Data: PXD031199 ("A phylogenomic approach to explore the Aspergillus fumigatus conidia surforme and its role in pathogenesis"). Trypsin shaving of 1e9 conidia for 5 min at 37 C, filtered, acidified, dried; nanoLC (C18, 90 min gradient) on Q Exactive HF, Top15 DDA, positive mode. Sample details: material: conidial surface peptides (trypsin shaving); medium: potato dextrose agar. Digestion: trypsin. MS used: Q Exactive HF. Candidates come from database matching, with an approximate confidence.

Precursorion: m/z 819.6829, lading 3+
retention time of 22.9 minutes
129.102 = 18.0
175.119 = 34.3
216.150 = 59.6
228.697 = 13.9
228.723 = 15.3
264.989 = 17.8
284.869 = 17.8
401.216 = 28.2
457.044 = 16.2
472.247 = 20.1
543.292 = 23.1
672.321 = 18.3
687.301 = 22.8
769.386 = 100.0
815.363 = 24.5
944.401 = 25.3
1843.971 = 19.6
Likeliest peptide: REQGSEQEEQDEQDPEAAPER
Assignment confidence: 90%
Mods: none; Formula: C96H149N31O45; Backbone bonds with an ion: 9 of 20; Order not shown by the fragments: R1-E6, E9-D14, P19-E20
Peak labels: [(769.39, "y(7)"), (175.12, "y(1)"), (401.22, "y(3)"), (944.40, "b(8)"), (815.36, "b(7)"), (543.29, "y(5)"), (687.30, "b(6)"), (472.25, "y(4)"), (672.32, "y(6)")]